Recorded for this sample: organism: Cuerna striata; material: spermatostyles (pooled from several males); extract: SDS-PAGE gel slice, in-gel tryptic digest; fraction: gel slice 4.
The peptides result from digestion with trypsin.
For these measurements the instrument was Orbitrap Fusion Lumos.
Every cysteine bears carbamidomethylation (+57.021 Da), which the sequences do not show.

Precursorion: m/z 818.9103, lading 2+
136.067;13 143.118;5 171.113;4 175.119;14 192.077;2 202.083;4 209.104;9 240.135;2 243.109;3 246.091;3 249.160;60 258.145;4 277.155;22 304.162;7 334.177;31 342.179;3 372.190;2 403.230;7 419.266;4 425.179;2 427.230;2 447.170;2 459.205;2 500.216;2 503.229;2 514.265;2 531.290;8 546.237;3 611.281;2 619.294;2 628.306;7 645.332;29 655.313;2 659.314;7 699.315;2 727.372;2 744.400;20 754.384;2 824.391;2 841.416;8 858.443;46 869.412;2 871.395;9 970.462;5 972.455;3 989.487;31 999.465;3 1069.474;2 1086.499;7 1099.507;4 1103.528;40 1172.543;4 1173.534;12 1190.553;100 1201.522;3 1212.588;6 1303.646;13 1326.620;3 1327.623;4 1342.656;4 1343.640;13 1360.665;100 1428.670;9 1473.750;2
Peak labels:
* 175.12 = y1 +R
* 304.16 = y2 +E
* 403.23 = y3 +V
* 531.29 = y4 +Q
* 645.33 = y5 +N
* 744.40 = y6 +V
* 858.44 = y7 +N
* 989.49 = y8 +M
* 1103.53 = y9 +N
* 1190.55 = y10 +S
* 1303.65 = y11 +L
* 1360.67 = y12 +G
* 1473.75 = y13 +I
* 277.16 = b2 +YI
* 334.18 = b3 +G
* 514.27 = y4-NH3
* 628.31 = y5-NH3
* 727.37 = y6-NH3
* 841.42 = y7-NH3
* 972.46 = y8-NH3
* 1086.50 = y9-NH3
* 1172.54 = y10-H2O
* 1173.53 = y10-NH3
* 1342.66 = y12-H2O
* 1343.64 = y12-NH3
* 249.16 = a2
* 143.12 = int(IG-CO)
* 171.11 = int(IG)
* 202.08 = int(SN)
* 240.14 = int(GLS-H2O)
* 243.11 = int(NQ)
* 246.09 = int(NM)
* 258.15 = int(GLS)
* 342.18 = int(VNQ)
* 372.19 = int(GLSN)
* 459.21 = int(NMNV)
Assignment: YIGLSNMNVNQVER
Reliability: very strong
Mods: none | Cleavages seen: 13 of 13 | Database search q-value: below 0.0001 | From protein: NADP-dependent oxidoreductase domain-containing protein (g.36223, A0A1B6FRX0) | Measured neutral mass: 1635.806 Da | Stretches of unproven order: none